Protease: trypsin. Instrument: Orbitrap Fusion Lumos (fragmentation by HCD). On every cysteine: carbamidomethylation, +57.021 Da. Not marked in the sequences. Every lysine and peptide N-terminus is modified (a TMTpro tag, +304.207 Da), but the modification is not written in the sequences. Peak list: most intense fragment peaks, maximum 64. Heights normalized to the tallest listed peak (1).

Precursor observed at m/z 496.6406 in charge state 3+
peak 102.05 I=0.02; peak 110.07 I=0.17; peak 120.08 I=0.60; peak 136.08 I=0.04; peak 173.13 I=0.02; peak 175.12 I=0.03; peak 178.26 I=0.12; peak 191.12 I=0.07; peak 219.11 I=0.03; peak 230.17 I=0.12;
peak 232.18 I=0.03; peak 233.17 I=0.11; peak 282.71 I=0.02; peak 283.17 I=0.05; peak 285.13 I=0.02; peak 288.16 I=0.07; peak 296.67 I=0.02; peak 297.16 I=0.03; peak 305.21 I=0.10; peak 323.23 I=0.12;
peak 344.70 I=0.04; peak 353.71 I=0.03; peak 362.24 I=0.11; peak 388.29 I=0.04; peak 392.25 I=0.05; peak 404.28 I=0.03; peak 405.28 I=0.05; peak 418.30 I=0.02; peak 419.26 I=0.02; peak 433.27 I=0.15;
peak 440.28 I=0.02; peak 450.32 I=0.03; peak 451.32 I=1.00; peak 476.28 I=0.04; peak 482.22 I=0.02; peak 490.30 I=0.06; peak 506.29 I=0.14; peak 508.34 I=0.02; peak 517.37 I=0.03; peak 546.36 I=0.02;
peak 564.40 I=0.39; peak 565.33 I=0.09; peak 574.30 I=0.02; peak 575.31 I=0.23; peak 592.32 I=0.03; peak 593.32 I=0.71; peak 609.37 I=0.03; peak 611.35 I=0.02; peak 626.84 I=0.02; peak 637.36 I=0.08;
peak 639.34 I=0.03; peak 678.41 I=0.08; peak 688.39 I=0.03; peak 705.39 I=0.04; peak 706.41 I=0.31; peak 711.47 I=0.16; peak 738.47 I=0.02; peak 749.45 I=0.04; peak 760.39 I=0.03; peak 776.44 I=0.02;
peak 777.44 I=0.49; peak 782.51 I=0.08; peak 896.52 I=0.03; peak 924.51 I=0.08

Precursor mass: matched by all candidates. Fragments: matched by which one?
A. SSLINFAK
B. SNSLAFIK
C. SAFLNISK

Answer: B
Number of matched b and y ions: 2 for A, 11 for B and 2 for C.

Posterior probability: 99%
Ions assigned: y1 (451.32); y2 (564.40); y2++ (282.71); y3 (711.47); y4 (782.51); b1 (392.25); b2 (506.29); b3 (593.32); b4 (706.41); b5 (777.44); b6 (924.51); b3-H2O (575.31); b4-H2O (688.39); a3 (565.33); a4 (678.41); a5 (749.45); a6 (896.52); internal AF-CO (191.12); internal AF (219.11); Imm-F (120.08); cleaved tag (305.21)